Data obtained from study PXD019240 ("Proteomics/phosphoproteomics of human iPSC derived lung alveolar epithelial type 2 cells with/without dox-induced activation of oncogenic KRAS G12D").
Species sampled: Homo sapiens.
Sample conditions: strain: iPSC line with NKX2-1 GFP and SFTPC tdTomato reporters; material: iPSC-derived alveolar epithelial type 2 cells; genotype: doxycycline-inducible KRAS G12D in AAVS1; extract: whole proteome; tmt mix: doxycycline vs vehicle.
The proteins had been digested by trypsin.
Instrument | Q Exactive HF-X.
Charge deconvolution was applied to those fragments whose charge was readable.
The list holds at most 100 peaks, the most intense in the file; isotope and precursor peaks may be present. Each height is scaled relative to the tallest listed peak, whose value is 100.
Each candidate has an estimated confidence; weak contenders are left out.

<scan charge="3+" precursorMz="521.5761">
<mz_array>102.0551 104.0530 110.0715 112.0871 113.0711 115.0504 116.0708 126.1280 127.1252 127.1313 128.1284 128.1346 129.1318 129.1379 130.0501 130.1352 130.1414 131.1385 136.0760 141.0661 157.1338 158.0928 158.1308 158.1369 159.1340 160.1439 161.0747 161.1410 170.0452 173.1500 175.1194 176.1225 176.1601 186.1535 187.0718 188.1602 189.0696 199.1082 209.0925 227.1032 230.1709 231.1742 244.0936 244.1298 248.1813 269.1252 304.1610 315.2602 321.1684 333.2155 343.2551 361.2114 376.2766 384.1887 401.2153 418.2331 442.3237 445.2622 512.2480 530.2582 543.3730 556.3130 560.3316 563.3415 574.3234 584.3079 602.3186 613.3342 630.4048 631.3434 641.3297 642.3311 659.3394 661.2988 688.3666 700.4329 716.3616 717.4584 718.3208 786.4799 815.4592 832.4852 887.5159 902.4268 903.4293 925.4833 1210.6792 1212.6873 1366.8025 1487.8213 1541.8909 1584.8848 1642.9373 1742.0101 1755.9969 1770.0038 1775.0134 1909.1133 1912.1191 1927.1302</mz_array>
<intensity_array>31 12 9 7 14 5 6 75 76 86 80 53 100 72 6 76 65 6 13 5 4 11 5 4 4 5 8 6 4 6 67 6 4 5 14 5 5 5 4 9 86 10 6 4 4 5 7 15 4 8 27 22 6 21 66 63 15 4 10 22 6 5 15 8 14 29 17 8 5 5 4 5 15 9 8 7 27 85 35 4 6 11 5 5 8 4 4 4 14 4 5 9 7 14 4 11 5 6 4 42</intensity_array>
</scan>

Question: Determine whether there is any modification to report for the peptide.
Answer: Yes, the peptide bears a TMT 6/10/11-plex tag on the N-terminus.

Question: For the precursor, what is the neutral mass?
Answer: Evaluating 3 × (m/z − 1.00728) gives 1561.706 Da.

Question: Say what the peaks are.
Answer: 175.1194: y1, 304.1610: y2, 401.2153: y3, 530.2582: y4, 661.2988: y5, 718.3208: y6, 361.2114: b1, 418.2331: b2, 602.3186: b4, 659.3394: b5, 716.3616: b6, 902.4268: b8, 158.0928: y1-17, 384.1887: y3-17, 512.2480: y4-18, 584.3079: b4-18, 641.3297: b5-18, 333.2155: a1, 574.3234: a4, 631.3434: a5, 688.3666: a6, 244.0936: int GGE, 102.0551: immonium E, 104.0530: immonium M, 112.0871: immonium R-17, 230.1709: intact tag, 126.1280: reporter, 127.1252: reporter, 127.1313: reporter, 128.1284: reporter, 128.1346: reporter, 129.1318: reporter, 129.1379: reporter, 130.1352: reporter, 130.1414: reporter, 131.1385: reporter, 176.1225: y1 M+1, 231.1742: intact tag M+1

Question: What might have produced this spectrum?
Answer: [+229.1629]-MGPSGGEGMEPER
Probability correct: 99%

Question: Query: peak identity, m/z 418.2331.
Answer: The peak at m/z 418.2331 comes from b2, that is, the first 2 residues (MG), charge 1+.

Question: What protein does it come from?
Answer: LIM and SH3 domain protein 1 (LASP1, Q14847), residues 131 to 143.

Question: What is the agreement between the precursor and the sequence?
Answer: Calculated m/z: 521.5762; error: -0.2 ppm.

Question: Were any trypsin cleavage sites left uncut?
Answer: The peptide contains none.